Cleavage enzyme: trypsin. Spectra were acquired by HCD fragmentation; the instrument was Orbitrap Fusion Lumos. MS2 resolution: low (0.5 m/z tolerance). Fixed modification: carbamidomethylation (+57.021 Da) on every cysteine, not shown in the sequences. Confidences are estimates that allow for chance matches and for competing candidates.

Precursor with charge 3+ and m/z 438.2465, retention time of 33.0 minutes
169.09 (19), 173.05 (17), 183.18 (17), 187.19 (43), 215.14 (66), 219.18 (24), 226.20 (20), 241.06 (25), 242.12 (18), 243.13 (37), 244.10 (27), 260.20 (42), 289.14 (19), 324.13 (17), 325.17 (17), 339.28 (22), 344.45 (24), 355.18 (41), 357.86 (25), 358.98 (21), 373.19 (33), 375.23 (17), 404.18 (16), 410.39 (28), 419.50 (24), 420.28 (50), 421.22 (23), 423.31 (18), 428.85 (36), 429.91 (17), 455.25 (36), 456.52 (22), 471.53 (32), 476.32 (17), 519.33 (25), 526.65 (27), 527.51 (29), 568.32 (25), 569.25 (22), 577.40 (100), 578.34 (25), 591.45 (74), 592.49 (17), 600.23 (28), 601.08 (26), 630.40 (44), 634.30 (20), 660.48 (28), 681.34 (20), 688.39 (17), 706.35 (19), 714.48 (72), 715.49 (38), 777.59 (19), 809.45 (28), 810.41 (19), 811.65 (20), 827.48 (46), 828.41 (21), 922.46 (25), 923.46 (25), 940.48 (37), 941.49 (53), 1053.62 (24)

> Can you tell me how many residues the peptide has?
Its length is 11 residues.

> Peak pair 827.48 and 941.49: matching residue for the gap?
The peaks are 114.01 apart, matching asparagine (N) with residue mass 114.04.

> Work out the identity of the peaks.
y2 +LK (260.20), y3 +I (373.19), y3(2+) (187.19), y5 +GF (577.40), y5(2+) (289.14), y6 +H (714.48), y7 +I (827.48), y8 +N (941.49), y8(2+) (471.53), y10(2+) +EE (600.23), b2 +LE (243.13), b8 (940.48), b9(2+) +I (527.51), b8-18 (922.46), a2 (215.14), y6(2+) or y9(3+) (357.86), b9 or y9-17 (1053.62), y5 13C (578.34), y6 13C (715.49), y7 13C (828.41)

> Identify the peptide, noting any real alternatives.
LEENIHGFILK
Confidence in the match: 0.99
Close rivals: n/a